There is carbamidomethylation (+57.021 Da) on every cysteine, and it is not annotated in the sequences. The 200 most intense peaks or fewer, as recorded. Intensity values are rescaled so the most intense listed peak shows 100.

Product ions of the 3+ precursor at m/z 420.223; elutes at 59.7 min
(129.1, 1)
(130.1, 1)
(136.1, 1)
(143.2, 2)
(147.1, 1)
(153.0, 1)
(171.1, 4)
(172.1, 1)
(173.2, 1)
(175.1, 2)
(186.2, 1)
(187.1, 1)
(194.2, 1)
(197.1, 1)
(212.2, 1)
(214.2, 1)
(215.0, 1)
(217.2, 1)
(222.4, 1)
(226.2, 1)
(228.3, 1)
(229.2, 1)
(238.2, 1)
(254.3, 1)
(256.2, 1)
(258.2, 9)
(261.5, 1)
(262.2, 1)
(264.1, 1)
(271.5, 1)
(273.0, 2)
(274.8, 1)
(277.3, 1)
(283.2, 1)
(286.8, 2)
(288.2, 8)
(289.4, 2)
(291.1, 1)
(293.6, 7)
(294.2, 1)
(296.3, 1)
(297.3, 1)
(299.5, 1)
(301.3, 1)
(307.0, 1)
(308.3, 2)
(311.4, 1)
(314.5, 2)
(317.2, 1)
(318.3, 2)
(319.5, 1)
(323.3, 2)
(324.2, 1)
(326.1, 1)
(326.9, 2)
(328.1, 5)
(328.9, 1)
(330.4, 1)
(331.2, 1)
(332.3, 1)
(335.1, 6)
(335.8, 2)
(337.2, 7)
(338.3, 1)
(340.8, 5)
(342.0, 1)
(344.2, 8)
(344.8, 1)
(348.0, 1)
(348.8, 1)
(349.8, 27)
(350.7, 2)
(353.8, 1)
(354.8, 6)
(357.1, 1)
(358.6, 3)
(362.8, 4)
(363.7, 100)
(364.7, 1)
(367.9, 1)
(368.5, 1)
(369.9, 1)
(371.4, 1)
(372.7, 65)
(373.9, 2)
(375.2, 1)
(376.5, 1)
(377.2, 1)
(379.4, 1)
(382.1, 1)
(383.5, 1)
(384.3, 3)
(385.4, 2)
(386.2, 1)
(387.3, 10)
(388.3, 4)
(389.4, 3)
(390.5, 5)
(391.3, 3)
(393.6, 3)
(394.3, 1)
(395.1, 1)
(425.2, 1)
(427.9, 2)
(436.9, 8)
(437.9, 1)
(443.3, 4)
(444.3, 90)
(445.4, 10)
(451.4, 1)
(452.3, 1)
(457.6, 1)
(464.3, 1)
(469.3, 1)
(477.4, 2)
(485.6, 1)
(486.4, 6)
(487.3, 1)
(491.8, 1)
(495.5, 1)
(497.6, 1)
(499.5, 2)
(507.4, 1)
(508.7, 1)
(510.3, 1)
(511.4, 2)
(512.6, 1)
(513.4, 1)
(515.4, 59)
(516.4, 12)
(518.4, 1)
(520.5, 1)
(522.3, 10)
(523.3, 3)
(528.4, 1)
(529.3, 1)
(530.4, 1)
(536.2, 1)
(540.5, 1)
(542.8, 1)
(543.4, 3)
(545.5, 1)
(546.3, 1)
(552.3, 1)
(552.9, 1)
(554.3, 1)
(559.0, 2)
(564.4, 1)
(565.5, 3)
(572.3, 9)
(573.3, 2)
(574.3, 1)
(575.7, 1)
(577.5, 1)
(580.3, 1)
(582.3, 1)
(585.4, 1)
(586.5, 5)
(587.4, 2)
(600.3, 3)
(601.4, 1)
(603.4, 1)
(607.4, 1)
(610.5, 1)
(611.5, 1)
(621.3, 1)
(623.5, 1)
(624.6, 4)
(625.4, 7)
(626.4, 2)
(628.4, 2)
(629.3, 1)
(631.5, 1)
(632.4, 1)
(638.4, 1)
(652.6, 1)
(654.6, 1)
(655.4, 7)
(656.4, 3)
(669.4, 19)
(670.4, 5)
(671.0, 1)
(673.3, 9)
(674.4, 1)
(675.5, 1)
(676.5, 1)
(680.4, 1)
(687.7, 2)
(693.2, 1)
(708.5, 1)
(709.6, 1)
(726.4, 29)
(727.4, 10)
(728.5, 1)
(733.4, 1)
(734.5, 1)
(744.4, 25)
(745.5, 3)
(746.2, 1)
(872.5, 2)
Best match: HSAFETAAGVLR
Probability: 0.99
Modifications: none; Formula: C55H87N17O17; Theoretical neutral mass: 1257.6466 Da; Cleavages seen: 8 of 11; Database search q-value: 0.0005; Neutral mass: 1257.647 Da; Stretches of unproven order: H1-F4
Peaks accounted for:
- 175.1: y1
- 258.2: y5++
- 288.2: y2
- 293.6: y6++
- 337.2: b6++
- 344.2: y7++
- 363.7: b7-H2O++
- 372.7: b7++
- 387.3: y3
- 388.3: y3 M+1
- 436.9: b9++
- 443.3: b4
- 444.3: y4
- 445.4: y4 M+1
- 486.4: b10++
- 515.4: y5
- 516.4: y5 M+1
- 572.3: b5
- 573.3: b5 M+1
- 586.5: y6
- 587.4: y6 M+1
- 669.4: y7-H2O
- 673.3: b6
- 674.4: b6 M+1
- 726.4: b7-H2O
- 727.4: b7-H2O M+1
- 744.4: b7
- 745.5: b7 M+1

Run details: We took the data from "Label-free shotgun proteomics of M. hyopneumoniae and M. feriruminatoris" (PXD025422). Organisms in this study: Mesomycoplasma hyopneumoniae 232 and Mycoplasma feriruminatoris. Recorded for this sample: strain: 232; material: cells; medium: Hayflick medium without glucose with 0.5% sodium pyruvate; time: 48 h growth. The digestion used trypsin. For these measurements the instrument was LTQ Orbitrap Velos and fragmentation was done by CID. Fragment masses are of low resolution, good to about 0.5 m/z.